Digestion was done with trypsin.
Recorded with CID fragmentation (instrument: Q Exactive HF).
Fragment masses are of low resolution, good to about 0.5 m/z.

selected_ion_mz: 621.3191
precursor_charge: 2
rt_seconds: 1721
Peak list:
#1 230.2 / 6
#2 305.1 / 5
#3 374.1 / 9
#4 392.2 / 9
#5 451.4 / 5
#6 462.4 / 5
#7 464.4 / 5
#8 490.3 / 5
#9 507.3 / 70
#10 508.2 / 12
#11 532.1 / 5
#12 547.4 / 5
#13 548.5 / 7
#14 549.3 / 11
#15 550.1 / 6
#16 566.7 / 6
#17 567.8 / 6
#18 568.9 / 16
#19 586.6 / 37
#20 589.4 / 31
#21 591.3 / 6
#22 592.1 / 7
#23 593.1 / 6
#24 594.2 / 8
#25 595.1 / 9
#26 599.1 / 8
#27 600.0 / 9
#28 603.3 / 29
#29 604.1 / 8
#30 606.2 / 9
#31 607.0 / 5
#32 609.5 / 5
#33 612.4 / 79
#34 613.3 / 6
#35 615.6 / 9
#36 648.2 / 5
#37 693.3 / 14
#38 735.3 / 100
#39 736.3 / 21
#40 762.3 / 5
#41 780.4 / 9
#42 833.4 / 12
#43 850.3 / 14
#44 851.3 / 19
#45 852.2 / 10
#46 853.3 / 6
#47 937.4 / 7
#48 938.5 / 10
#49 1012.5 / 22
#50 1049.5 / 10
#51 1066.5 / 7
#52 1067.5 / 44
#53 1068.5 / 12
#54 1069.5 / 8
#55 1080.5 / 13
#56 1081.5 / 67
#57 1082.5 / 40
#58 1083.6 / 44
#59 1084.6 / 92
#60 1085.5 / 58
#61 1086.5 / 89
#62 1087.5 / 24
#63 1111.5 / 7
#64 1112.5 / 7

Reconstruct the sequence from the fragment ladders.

The precursor ion at m/z 621.3191 carries charge 2+, so its neutral mass is 1240.624 Da.

The y ions, taken from the C-terminus, build up from water plus a proton (19.018):
y ion 549.3: +530.3 = an unresolved gap
y ion 648.2: +98.9 = V
y ion 735.3: +87.1 = S
y ion 850.3: +115.0 = D
The gap from the last y ion to the whole peptide (MH+) is 391.3, which corresponds to S with the terminal +304.21

Reading from the N-terminal end, the b series starts at a proton (1.007):
b1 392.2: +391.2 = S with the terminal +304.21
b2 507.3: +115.1 = D
b3 594.2: +86.9 = S
b4 693.3: +99.1 = V
b5 780.4: +87.1 = S
b6 851.3: +70.9 = A
b7 938.5: +87.2 = S
b8 1067.5: +129.0 = E
End of the b ladder to MH+ - H2O: 156.1 = R

The matched peptide reads (+304.21)-SDSVSASER and has a calculated mass of 1240.622 Da.

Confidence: secure
What each peak is:
y3-NH3: 374.1
b1: 392.2
b2: 507.3
b2 M+1: 508.2
y5: 549.3
b3: 594.2
precursor-H2O^2: 612.4
y6: 648.2
b4: 693.3
y7: 735.3
y7 M+1: 736.3
b5-H2O: 762.3
b5: 780.4
b6-H2O or y8-NH3: 833.4
y8: 850.3
b6: 851.3
b6 M+1: 852.2
b7: 938.5
b8-H2O: 1049.5
b8: 1067.5
b8 M+1: 1068.5